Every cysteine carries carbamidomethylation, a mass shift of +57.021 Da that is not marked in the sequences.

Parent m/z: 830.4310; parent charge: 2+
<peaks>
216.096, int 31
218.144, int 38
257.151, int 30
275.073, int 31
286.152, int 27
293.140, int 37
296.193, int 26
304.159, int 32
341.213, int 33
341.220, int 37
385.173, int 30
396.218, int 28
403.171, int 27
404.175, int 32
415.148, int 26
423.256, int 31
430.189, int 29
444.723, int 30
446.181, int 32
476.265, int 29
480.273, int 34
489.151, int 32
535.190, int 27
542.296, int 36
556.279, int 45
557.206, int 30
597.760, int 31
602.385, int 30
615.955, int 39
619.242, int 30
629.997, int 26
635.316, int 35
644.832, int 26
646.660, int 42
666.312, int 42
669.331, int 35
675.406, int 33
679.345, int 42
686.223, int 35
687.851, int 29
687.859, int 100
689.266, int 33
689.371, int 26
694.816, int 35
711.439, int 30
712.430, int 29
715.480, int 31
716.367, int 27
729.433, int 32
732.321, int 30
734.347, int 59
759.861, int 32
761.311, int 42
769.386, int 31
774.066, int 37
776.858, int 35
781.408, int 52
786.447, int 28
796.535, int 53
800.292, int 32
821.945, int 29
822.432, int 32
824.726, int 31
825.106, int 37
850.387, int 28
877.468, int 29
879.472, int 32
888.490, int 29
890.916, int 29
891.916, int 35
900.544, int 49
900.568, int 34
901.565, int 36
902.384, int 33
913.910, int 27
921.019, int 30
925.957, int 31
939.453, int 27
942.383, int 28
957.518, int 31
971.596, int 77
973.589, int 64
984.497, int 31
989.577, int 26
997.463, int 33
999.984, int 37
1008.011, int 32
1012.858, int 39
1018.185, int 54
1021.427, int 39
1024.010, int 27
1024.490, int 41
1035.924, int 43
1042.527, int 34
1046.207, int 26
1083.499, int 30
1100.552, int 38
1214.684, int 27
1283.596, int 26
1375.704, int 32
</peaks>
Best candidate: VWCNEAGQLTGLLAK
Estimated confidence: 90%
PTMs: only the fixed ones; Theoretical neutral mass: 1658.8450 Da; Precursor error: +1.5 ppm; Backbone bonds with an ion: 6 of 14; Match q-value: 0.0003; Protein's organism: Candidatus Lokiarchaeum; Observed mass: 1658.847 Da; Order not shown by the fragments: V1-W2, N4-E5, G7-Q8, T10-K15
Fragment matches:
b2	286.152
b3	446.181
y11-NH3 2+	542.296
y6	602.385
y13-NH3 2+	679.345
y13 2+	687.859
b5	689.266
y7	715.480
b7-NH3	800.292
y9	900.544
y10	971.596
y12	1214.684

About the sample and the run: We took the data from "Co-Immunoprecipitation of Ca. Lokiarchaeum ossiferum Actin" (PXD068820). Sample: Candidatus Lokiarchaeum ossiferum. The sample: material: formaldehyde-crosslinked cell lysate; treatment: anti-Lokiactin antibody pull-down; extract: immunoprecipitation, on-bead digest. The digestion used trypsin. The instrument was timsTOF HT.